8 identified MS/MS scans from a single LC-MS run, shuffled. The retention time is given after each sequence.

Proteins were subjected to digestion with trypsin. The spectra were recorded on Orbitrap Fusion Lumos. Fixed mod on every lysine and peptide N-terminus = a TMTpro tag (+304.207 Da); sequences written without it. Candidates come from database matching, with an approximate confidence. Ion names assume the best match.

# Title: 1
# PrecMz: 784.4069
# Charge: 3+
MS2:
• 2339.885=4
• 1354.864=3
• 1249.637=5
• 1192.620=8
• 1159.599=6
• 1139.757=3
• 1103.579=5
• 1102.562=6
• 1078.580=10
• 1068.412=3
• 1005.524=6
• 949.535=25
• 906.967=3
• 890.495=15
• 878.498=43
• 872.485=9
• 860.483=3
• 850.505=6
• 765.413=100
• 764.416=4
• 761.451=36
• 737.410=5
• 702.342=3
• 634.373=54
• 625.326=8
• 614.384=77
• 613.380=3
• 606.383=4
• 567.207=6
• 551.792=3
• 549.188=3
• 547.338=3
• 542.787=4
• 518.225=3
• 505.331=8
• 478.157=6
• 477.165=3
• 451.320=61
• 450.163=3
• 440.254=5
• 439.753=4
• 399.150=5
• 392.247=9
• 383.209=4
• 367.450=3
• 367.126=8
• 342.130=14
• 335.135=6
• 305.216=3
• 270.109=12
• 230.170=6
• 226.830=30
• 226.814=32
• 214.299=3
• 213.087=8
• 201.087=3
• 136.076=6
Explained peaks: 451.32 -> y1 +K, 614.38 -> y2 +Y, 761.45 -> y3 +F, 890.50 -> y4 +E, 1005.52 -> y5 +D, 551.79 -> y6²⁺ +P, 1159.60 -> y7 +G, 392.25 -> b1 +S, 505.33 -> b2 +L, 634.37 -> b3 +E, 765.41 -> b4 +M, 878.50 -> b5 +I, 949.54 -> b6 +A, 1078.58 -> b7 +E, 1192.62 -> b8 +N, 1249.64 -> b9 +G, 872.49 -> y4-H2O, 542.79 -> y6-H2O²⁺, 860.48 -> b5-H2O, 606.38 -> a3, 850.51 -> a5, 201.09 -> internal AE, 213.09 -> internal PD, 270.11 -> internal GPD, 342.13 -> internal PDE, 399.15 -> internal GPDE, 136.08 -> immonium Y, 305.22 -> tag ion
Proposed peptides:
1. SLEMIAENGPDEFYK - firm, 99%
tR = 82.0 min

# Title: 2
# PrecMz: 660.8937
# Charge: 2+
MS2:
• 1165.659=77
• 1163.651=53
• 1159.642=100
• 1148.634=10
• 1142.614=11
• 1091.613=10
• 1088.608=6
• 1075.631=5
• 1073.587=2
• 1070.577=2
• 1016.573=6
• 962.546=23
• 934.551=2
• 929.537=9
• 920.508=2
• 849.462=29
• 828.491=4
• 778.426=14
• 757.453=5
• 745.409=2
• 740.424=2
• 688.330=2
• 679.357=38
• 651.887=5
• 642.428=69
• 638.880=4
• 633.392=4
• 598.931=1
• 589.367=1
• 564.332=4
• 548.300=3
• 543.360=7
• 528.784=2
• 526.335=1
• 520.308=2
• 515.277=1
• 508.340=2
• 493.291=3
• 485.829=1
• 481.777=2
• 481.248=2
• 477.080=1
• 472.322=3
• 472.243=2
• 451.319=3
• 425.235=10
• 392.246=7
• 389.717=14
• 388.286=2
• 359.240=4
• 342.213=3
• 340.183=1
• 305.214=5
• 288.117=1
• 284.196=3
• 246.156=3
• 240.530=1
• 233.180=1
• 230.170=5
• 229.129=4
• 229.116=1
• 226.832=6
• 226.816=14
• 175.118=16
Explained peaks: 175.12 -> y1 +R, 246.16 -> y2 +A, 359.24 -> y3 +I, 472.32 -> y4 +L, 543.36 -> y5 +A, 642.43 -> y6 +V, 757.45 -> y7 +D, 828.49 -> y8 +A, 929.54 -> y9 +T, 392.25 -> b1 +S, 493.29 -> b2 +T, 564.33 -> b3 +A, 679.36 -> b4 +D, 778.43 -> b5 +V, 849.46 -> b6 +A, 962.55 -> b7 +L, 1075.63 -> b8 +I, 229.13 -> y2-NH3, 342.21 -> y3-NH3, 526.34 -> y5-NH3, 740.42 -> y7-NH3, 934.55 -> a7, 651.89 -> precursor-H2O²⁺, 284.20 -> internal VAL, 288.12 -> internal TAD, 305.21 -> tag ion
Proposed peptides:
1. STADVALIAR - firm, 99%
tR = 57.8 min

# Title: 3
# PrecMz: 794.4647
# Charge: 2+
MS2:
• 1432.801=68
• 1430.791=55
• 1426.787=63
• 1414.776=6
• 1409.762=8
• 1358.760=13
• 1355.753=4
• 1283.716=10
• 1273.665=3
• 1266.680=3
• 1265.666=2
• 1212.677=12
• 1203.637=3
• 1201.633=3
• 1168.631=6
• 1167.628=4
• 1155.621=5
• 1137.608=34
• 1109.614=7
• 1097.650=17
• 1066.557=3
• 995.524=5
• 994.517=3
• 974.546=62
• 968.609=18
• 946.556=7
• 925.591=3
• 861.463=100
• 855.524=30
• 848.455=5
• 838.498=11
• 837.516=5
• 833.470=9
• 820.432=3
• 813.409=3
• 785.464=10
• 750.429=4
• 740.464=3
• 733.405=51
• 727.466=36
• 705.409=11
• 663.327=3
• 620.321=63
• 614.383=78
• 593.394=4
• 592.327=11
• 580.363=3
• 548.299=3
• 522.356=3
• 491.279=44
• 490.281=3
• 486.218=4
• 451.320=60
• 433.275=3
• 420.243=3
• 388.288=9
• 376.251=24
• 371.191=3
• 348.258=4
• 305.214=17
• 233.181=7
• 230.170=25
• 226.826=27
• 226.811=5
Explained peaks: 451.32 -> y1 +K, 614.38 -> y2 +Y, 727.47 -> y3 +I, 855.52 -> y4 +Q, 968.61 -> y5 +I, 1097.65 -> y6 +E, 1212.68 -> y7 +D, 376.25 -> b1 +A, 491.28 -> b2 +D, 620.32 -> b3 +E, 733.41 -> b4 +I, 861.46 -> b5 +Q, 974.55 -> b6 +I, 1137.61 -> b7 +Y, 837.52 -> y4-H2O, 838.50 -> y4-NH3, 348.26 -> a1, 592.33 -> a3, 705.41 -> a4, 833.47 -> a5, 946.56 -> a6, 1109.61 -> a7, 785.46 -> precursor-H2O²⁺, 371.19 -> internal EIQ, 486.22 -> internal DEIQ, 305.21 -> tag ion
Proposed peptides:
1. ADEIQIYK - firm, 99%
tR = 64.0 min

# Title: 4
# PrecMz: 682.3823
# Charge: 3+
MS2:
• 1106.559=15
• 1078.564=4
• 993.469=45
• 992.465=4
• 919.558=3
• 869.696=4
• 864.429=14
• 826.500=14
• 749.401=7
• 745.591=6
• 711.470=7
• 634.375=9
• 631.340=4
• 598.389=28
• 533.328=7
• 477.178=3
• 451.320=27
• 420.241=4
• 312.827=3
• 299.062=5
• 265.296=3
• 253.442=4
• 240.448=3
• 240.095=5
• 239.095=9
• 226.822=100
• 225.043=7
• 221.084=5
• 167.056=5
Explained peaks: 451.32 -> y1 +K, 598.39 -> y2 +F, 711.47 -> y3 +L, 826.50 -> y4 +D, 420.24 -> b1 +D, 533.33 -> b2 +L, 634.38 -> b3 +T, 749.40 -> b4 +D, 864.43 -> b5 +D, 993.47 -> b6 +E, 1106.56 -> b7 +L, 1078.56 -> a7
Proposed peptides:
1. DLTDDELIDLFK - firm, 99%
tR = 90.8 min

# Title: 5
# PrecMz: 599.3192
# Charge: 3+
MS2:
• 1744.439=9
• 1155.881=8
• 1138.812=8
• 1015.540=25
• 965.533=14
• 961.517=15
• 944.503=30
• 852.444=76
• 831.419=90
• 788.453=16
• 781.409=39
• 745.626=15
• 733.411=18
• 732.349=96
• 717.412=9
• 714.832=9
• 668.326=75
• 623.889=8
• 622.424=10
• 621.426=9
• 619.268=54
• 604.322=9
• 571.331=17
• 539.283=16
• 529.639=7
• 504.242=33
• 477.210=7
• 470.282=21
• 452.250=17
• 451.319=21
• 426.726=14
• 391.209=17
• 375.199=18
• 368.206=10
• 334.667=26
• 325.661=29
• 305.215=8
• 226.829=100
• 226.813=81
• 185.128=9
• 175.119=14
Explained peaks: 175.12 -> y1 +R, 375.20 -> y3 +AE, 504.24 -> y4 +E, 619.27 -> y5 +D, 732.35 -> y6 +L, 831.42 -> y7 +V, 944.50 -> y8 +I, 1015.54 -> y9 +A, 452.25 -> b1 +M[+15.9949], 539.28 -> b2 +S, 668.33 -> b3 +E, 781.41 -> b4 +I, 852.44 -> b5 +A, 965.53 -> b6 +I, 604.32 -> b3-CH4SO, 717.41 -> b4-CH4SO, 788.45 -> b5-CH4SO, 185.13 -> internal IA, 305.22 -> tag ion
Proposed peptides:
1. M[+15.9949]SEIAIVLDEAER - firm, 99%
tR = 80.2 min

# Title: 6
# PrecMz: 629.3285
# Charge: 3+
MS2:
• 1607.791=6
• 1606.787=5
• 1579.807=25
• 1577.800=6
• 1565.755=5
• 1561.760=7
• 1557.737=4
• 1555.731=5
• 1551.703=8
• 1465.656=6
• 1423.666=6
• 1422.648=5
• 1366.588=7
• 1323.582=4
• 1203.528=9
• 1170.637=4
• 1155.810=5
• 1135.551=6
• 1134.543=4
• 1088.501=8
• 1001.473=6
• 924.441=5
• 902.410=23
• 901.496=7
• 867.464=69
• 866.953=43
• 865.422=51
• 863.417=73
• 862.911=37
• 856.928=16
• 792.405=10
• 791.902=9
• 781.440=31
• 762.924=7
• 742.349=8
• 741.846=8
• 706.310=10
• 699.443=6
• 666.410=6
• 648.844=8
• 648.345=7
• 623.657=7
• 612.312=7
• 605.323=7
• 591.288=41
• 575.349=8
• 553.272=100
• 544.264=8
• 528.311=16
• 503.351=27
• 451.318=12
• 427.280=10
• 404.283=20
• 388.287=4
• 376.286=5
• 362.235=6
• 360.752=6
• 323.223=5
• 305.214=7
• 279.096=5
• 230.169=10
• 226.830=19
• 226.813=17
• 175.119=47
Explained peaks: 175.12 -> y1 +R, 591.29 -> y4 +TWE, 706.31 -> y5 +D, 553.27 -> y9²⁺, 741.85 -> y12²⁺ +VYD, 404.28 -> b1 +V, 503.35 -> b2 +V, 666.41 -> b3 +Y, 781.44 -> b4 +D, 648.35 -> b9²⁺, 791.90 -> b11²⁺ +TW, 902.41 -> y7-NH3, 1001.47 -> y8-NH3, 1088.50 -> y9-NH3, 544.26 -> y9-H2O²⁺, 1203.53 -> y10-NH3, 1366.59 -> y11-NH3, 1465.66 -> y12-NH3, 376.29 -> a1, 623.66 -> precursor-NH3³⁺, 305.21 -> tag ion, 648.84 -> b9²⁺ iso1, 742.35 -> y12²⁺ iso1, 792.41 -> b11²⁺ iso1
Proposed peptides:
1. VVYDSVGRDTWER - firm, 99%
tR = 57.8 min

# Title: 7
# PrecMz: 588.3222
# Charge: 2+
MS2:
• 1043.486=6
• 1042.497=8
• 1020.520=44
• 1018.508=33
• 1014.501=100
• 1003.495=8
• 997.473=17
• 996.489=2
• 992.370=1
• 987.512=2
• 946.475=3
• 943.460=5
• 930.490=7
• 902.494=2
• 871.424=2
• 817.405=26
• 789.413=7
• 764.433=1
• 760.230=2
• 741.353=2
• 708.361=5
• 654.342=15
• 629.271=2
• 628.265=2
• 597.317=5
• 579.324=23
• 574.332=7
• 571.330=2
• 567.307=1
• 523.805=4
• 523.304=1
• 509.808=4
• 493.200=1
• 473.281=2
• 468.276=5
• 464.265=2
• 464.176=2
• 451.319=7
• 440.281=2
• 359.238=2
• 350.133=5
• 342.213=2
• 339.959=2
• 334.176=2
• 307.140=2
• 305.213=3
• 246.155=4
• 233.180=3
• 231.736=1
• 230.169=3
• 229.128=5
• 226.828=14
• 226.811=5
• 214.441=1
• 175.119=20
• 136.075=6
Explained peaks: 175.12 -> y1 +R, 246.16 -> y2 +A, 359.24 -> y3 +I, 579.32 -> y5 +GY, 708.36 -> y6 +E, 468.28 -> b1 +Y, 597.32 -> b2 +E, 654.34 -> b3 +G, 817.41 -> b4 +Y, 930.49 -> b5 +I, 229.13 -> y2-NH3, 342.21 -> y3-NH3, 440.28 -> a1, 789.41 -> a4, 902.49 -> a5, 334.18 -> internal GYI, 350.13 -> internal EGY, 136.08 -> immonium Y, 305.21 -> tag ion
Proposed peptides:
1. YEGYIAR - firm, 99%
tR = 49.3 min

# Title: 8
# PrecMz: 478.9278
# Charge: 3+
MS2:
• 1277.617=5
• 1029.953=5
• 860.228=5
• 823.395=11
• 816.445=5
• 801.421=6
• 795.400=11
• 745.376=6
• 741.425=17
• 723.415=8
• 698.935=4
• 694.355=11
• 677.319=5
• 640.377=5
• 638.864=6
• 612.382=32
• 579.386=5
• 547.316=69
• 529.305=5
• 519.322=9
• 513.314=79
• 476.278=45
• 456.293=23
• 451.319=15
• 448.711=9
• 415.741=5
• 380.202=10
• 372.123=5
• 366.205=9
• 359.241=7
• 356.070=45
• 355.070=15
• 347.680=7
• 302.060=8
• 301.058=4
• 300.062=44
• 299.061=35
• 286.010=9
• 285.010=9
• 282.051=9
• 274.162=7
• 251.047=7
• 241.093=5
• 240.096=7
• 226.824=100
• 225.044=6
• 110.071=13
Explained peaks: 359.24 -> y3 +LAR, 456.29 -> y4 +P, 513.31 -> y5 +G, 612.38 -> y6 +V, 741.43 -> y7 +E, 476.28 -> b2 +GN, 547.32 -> b3 +A, 694.36 -> b4 +M[+15.9949], 823.40 -> b5 +E, 723.42 -> y7-H2O, 529.31 -> b3-H2O, 677.32 -> b4-NH3, 519.32 -> a3, 795.40 -> a5
Proposed peptides:
1. GNAM[+15.9949]EVGPLAR - firm, 99%
tR = 45.4 min